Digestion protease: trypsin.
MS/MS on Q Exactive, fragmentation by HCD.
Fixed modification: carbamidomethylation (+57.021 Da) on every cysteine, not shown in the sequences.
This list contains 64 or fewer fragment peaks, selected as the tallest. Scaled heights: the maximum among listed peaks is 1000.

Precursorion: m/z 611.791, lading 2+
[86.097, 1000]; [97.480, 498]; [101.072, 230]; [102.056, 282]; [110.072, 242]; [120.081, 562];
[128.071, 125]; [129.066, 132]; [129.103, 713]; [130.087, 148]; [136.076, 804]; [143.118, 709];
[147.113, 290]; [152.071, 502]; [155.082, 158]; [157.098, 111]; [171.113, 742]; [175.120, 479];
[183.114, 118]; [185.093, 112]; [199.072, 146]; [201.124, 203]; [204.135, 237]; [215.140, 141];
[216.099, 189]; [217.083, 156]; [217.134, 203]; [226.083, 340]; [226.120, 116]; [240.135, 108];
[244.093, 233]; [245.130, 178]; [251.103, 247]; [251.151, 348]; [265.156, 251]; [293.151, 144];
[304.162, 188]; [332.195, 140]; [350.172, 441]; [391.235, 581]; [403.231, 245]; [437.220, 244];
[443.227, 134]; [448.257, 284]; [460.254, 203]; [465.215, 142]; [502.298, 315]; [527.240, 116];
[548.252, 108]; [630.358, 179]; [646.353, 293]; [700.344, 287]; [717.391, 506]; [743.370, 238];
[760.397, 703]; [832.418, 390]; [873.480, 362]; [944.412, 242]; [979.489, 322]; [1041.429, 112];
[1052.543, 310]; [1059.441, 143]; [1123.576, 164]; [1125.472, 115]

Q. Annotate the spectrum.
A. 175.12 [y1 +R], 304.16 [y2 +E], 403.23 [y3 +V], 502.30 [y4 +V], 630.36 [y5 +Q], 717.39 [y6 +S], 832.42 [y7 +D], 979.49 [y8 +F], 244.09 [b2 +EN], 226.08 [b2-H2O], 102.06 [a1], 216.10 [a2], 101.07 [imm Q], 120.08 [imm F]

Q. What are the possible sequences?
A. ENFDSQVVER (very strong)

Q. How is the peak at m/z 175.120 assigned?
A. At m/z 175.120 the ion is y1, which denotes the last residue (R), charge 1+.

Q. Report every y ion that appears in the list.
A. y1, y2, y3, y4, y5, y6, y7 and y8.

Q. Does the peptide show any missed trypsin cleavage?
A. Zero missed sites.